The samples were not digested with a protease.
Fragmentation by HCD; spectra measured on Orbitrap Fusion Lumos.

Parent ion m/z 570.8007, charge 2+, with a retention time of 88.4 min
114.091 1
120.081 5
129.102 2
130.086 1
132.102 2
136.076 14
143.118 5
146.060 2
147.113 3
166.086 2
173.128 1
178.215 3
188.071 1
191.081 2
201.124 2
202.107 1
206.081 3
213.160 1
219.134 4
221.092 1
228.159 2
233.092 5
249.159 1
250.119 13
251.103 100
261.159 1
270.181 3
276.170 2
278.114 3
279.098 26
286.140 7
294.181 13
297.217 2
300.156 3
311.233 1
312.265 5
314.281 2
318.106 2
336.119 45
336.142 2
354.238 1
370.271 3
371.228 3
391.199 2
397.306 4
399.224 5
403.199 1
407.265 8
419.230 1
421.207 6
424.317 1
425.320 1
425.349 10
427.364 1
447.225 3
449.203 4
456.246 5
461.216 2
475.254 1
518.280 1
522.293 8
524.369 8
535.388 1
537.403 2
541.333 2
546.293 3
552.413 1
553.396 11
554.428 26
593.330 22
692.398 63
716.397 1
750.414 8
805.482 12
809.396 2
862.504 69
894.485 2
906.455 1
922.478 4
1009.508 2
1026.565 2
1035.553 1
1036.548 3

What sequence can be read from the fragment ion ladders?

Neutral precursor mass: 1139.587 Da, from m/z 570.8007 at charge 2+.

The y ions, taken from the C-terminus, build up from water plus a proton (19.018):
y1 147.113: +128.095 = K
y2 294.181: +147.068 = F
y3 407.265: +113.084 = L/I
y4 522.293: +115.028 = D
y5 593.330: +71.037 = A
y6 692.398: +99.068 = V
y7 805.482: +113.084 = L/I
y8 862.504: +57.022 = G
From: last y ion; to: whole peptide (MH+); difference: 278.09 = a gap consistent with D + Y, or F + M, or M + M(+15.99)

The b ions, taken from the N-terminus, build up from a proton (1.007):
b2 279.098: +278.091 = a gap consistent with D + Y, or F + M, or M + M(+15.99)
b3 336.119: +57.021 = G
b4 449.203: +113.084 = L/I

Combined: {278.091}GLVADLFK. These steps give only the mass of each gap. Any L could be I.

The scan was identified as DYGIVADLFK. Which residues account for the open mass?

DY accounts for the 278.091 gap (calc. 278.090).
The whole peptide comes to 1139.586 Da, against 1139.587 measured.

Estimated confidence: 99%
Peak labels:
- 147.113: y1
- 294.181: y2
- 407.265: y3
- 522.293: y4
- 593.330: y5
- 692.398: y6
- 805.482: y7
- 862.504: y8
- 279.098: b2
- 336.119: b3
- 449.203: b4
- 129.102: y1-H2O
- 130.086: y1-NH3
- 276.170: y2-H2O
- 318.106: b3-H2O
- 251.103: a2
- 421.207: a4
- 213.160: int IV
- 221.092: int YG
- 261.159: int LF
- 270.181: int GIV
- 286.140: int VAD
- 300.156: int ADL
- 399.224: int IVAD
- 447.225: int ADLF
- 120.081: Imm-F
- 136.076: Imm-Y
Likely co-fragmented peptide: NYLDRFLSL, charge 2, m/z 570.81; its peaks: y1 132.102, y2 219.134, b2 278.114, b3 391.199, y6 750.414, b6 809.396, b7 922.478, b8 1009.508, y8 1026.565